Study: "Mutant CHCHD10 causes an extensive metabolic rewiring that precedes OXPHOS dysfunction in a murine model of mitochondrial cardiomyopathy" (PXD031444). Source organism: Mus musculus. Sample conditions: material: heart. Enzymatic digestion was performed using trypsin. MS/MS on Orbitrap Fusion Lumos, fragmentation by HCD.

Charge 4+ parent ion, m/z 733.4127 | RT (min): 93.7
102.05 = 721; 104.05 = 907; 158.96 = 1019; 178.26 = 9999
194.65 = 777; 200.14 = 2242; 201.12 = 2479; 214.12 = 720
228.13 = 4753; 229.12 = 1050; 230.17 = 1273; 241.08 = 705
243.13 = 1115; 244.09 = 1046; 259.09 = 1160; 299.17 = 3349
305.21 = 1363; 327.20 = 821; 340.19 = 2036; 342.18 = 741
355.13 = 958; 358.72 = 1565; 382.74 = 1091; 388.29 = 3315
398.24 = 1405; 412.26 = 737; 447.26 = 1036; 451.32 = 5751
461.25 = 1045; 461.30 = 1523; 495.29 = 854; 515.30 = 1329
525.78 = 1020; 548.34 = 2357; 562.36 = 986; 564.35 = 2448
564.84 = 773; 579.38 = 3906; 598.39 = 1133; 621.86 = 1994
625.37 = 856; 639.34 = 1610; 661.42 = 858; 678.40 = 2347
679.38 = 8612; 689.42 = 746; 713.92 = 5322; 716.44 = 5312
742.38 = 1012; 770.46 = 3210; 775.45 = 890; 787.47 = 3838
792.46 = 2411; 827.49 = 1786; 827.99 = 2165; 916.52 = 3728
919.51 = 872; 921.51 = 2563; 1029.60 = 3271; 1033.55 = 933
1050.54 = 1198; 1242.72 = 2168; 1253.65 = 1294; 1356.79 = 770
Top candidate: MK[TMTpro]DLEENLNIAINVIEAHQK[TMTpro]
Chance of being right: 0.99
Lower-ranked matches: none
Intensity explained: 77%; Bonds covered: 17 of 19; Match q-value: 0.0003; Source protein: Ataxin-10 (Atxn10, P28658); Residues: 190-209; Residues whose order the peaks leave open: M1-K2, N7-L8
Marked peaks: [(451.32, "y1"), (579.38, "y2"), (716.44, "y3"), (358.72, "y3++"), (787.47, "y4"), (916.52, "y5"), (1029.60, "y6"), (515.30, "y6++"), (564.84, "y7++"), (1242.72, "y8"), (621.86, "y8++"), (678.40, "y9++"), (713.92, "y10++"), (770.46, "y11++"), (827.49, "y12++"), (564.35, "b2"), (679.38, "b3"), (340.19, "b3++"), (792.46, "b4"), (921.51, "b5"), (461.25, "b5++"), (1050.54, "b6"), (525.78, "b6++"), (639.34, "b8++"), (562.36, "y2-NH3"), (200.14, "int(NL-CO)"), (201.12, "int(DL-CO)"), (214.12, "int(NV)"), (228.13, "int(NL)"), (229.12, "int(DL)"), (241.08, "int(EE-H2O)"), (243.13, "int(LE)"), (244.09, "int(EN)"), (259.09, "int(EE)"), (299.17, "int(NIA)"), (327.20, "int(INV)"), (342.18, "int(NLN)"), (398.24, "int(AINV)"), (412.26, "int(LNIA)"), (548.34, "int(K[TMTpro]D)"), (661.42, "int(K[TMTpro]DL)"), (102.05, "Imm-E"), (104.05, "Imm-M"), (305.21, "cleaved tag"), (827.99, "y12++ 13C")]